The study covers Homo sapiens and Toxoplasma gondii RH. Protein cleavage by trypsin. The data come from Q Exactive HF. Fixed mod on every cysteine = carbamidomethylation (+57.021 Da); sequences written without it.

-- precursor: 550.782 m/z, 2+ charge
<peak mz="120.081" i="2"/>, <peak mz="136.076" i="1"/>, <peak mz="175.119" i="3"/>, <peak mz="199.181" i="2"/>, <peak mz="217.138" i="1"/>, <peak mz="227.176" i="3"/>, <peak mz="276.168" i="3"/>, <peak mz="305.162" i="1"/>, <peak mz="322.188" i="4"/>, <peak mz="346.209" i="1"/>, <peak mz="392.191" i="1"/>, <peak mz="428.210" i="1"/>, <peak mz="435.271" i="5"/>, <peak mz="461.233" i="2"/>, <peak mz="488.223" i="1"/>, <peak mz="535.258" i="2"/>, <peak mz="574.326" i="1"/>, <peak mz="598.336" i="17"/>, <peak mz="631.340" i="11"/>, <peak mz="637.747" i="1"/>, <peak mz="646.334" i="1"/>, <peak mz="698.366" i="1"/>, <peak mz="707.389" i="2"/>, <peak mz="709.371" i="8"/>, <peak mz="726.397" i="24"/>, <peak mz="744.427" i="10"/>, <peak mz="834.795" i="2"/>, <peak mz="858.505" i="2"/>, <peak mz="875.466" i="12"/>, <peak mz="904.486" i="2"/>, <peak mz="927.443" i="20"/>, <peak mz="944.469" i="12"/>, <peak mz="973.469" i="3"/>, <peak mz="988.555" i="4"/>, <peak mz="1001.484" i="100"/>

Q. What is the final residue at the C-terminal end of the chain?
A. Arginine (R).

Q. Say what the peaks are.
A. y7 (1001.484), y5 (726.397), y6-NH3 (927.443), y4 (598.336), y6 (944.469), y5-NH3 (709.371), y3 (435.271), y2 (322.188), y1 (175.119), F immonium (120.081), y2-NH3 (305.162), Y immonium (136.076)

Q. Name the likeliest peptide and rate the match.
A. VGW(diox)QYLFR
Estimated confidence: 0.90